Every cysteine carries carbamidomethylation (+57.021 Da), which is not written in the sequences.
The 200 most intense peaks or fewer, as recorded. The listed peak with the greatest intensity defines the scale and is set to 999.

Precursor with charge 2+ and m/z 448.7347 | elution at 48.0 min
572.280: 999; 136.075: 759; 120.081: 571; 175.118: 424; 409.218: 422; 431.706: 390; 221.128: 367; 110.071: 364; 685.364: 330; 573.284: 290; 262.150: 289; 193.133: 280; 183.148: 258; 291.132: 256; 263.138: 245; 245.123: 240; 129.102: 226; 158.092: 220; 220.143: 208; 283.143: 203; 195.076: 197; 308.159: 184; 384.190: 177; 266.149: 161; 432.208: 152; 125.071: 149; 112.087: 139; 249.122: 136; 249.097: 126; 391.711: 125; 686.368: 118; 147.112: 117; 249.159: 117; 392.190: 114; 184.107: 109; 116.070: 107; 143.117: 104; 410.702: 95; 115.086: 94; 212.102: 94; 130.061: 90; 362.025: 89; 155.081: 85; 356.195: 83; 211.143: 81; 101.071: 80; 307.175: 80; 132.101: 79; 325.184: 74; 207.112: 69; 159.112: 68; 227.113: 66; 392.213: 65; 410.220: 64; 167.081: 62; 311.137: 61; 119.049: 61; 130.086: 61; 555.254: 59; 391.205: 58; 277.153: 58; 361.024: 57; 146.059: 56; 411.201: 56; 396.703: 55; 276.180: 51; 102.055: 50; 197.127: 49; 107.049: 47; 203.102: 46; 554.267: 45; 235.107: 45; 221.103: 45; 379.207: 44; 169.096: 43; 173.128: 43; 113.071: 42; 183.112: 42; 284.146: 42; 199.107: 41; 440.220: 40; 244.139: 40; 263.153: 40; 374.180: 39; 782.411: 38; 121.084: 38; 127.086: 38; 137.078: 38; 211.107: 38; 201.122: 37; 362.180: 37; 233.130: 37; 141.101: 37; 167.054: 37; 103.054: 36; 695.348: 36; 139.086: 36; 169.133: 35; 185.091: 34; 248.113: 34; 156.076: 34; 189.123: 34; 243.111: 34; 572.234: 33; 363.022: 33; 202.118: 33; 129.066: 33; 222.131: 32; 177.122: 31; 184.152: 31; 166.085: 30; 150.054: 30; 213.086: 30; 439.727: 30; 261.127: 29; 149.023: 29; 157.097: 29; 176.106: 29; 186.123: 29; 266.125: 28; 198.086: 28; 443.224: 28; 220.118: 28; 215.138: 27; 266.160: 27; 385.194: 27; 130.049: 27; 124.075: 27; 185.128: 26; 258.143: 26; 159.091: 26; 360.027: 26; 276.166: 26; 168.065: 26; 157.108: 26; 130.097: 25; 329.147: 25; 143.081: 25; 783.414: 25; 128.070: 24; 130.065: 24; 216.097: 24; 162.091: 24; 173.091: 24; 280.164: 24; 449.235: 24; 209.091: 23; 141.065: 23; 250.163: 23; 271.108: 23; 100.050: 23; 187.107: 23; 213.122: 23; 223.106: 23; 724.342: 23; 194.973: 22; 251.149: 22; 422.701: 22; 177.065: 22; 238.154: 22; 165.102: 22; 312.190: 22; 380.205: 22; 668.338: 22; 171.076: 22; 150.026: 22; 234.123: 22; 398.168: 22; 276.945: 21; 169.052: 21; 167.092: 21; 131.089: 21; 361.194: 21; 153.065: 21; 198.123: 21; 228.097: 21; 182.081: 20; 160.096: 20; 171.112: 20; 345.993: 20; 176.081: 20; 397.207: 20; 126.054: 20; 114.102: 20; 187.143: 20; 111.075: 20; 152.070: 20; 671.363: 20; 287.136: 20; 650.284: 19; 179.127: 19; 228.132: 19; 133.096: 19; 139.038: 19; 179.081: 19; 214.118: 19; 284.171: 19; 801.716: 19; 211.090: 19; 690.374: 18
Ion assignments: y4 = 572.28; imm Y = 136.08; imm F = 120.08; y1 = 175.12; y3 = 409.22; y5 = 685.36; y4 M+1 = 573.28; y2 = 262.15; int(PL-CO) = 183.15; y2-NH3 = 245.12; y1-NH3 = 158.09; int(YF-CO) = 283.14; b2-NH3 = 195.08; b3-NH3 = 308.16; imm R-NH3 = 112.09; y6²⁺ = 391.71; y5 M+1 = 686.37; int(LY-CO) = 249.16; y3-NH3 = 392.19; a2 = 184.11; b2 = 212.10; int(PL) = 211.14; b3-H2O = 307.18; b3 = 325.18; int(FS-CO) = 207.11; y6²⁺ M+1 = 392.21; y3 M+1 = 410.22; int(YF) = 311.14; y4-NH3 = 555.25; y3-H2O = 391.21; int(LY) = 277.15; y4-H2O = 554.27; int(FS) = 235.11; int(YF-CO) M+1 = 284.15; precursor-NH3²⁺ = 440.22; y2-H2O = 244.14; y2 M+1 = 263.15; y6 = 782.41; imm F M+1 = 121.08; imm Y M+1 = 137.08; int(PL-CO) M+1 = 184.15; precursor-H2O²⁺ = 439.73; y1-H2O = 157.11; y6 M+1 = 783.41; int(LY-CO) M+1 = 250.16; y5-NH3 = 668.34; int(YFS) = 398.17
Match: NPLYFSR
Confidence in the match: near certain
PTMs: none; Molecular formula: C42H61N11O11; Calculated mass: 895.4552 Da; Error: -0.4 ppm; Matched intensity: 48%; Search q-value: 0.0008; Protein: Bm4292 (Bm4292, A0A0K0JE06); Position in protein: 62-68; Organism: Brugia malayi; Neutral mass: 895.455 Da; Residues whose order the peaks leave open: none

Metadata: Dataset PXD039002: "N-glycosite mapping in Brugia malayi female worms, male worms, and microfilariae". Sampled organism(s): Brugia malayi. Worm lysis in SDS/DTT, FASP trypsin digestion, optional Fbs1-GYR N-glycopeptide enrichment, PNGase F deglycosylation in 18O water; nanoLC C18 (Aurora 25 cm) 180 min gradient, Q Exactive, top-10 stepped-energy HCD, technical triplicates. Recorded for this sample: material: microfilariae; time: microfilariae; treatment: PNGase F deglycosylation in 18O water; extract: total tryptic peptides (no enrichment). enzyme=trypsin. Acquisition details: instrument Q Exactive, fragmentation HCD.